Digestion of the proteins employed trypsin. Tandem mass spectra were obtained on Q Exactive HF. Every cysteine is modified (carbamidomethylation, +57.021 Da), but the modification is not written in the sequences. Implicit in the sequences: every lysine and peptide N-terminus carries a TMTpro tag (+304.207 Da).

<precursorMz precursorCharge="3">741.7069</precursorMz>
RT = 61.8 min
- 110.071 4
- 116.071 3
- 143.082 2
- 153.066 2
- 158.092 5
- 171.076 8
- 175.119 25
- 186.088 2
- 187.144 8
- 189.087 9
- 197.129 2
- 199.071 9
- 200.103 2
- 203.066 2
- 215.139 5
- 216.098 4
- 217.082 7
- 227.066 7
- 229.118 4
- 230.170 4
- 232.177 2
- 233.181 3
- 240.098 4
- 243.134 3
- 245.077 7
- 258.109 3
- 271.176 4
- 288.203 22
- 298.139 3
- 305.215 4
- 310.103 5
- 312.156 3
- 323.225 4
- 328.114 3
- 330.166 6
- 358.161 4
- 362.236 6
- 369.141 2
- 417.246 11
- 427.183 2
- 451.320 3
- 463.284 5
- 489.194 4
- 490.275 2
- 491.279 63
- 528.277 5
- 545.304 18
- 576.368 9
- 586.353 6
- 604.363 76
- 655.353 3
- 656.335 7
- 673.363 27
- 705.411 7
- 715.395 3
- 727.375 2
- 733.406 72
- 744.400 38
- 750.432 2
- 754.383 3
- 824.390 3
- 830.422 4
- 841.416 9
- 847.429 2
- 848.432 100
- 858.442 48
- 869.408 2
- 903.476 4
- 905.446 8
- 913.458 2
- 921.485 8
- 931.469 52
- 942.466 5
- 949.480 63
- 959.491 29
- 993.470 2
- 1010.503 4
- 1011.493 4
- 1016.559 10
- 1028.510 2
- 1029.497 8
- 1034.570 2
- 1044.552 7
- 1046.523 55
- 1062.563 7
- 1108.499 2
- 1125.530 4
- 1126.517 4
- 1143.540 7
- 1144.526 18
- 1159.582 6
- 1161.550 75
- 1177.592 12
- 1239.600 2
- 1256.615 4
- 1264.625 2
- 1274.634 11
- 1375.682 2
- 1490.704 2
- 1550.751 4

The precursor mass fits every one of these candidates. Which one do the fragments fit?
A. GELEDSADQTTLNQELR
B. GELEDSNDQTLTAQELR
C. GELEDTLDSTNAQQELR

Answer: C
In terms of matched b and y ions, the counts are 11 for A, 11 for B and 23 for C.

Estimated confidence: 99%
Peak assignments:
y1 175.119
y2 288.203
y3 417.246
y4 545.304
y5 673.363
y6 744.400
y7 858.442
y8 959.491
y9 1046.523
y10 1161.550
y11 1274.634
y12 1375.682
y13 1490.704
b1 362.236
b2 491.279
b3 604.363
b4 733.406
b5 848.432
b6 949.480
b7 1062.563
b8 1177.592
b9 1264.625
b12 1550.751
y1-NH3 158.092
y2-NH3 271.176
y4-NH3 528.277
y5-H2O 655.353
y5-NH3 656.335
y6-NH3 727.375
y7-NH3 841.416
y8-NH3 942.466
y9-H2O 1028.510
y9-NH3 1029.497
y10-H2O 1143.540
y10-NH3 1144.526
y11-H2O 1256.615
b3-H2O 586.353
b4-H2O 715.395
b5-H2O 830.422
b6-H2O 931.469
b7-H2O 1044.552
b8-H2O 1159.582
a2 463.284
a3 576.368
a4 705.411
a6 921.485
a7 1034.570
internal-ST-H2O 171.076
internal-NA 186.088
internal-TL-CO 187.144
internal-ST 189.087
internal-TL-H2O 197.129
internal-DT-H2O 199.071
internal-AQ 200.103
internal-DS 203.066
internal-TL 215.139
internal-TN 216.098
internal-DT 217.082
internal-ED-H2O 227.066
internal-LD 229.118
internal-QE-H2O 240.098
internal-EL 243.134
internal-ED 245.077
internal-QE 258.109
internal-DTL-H2O 312.156
internal-DTL 330.166
internal-LED 358.161
cleaved tag 305.215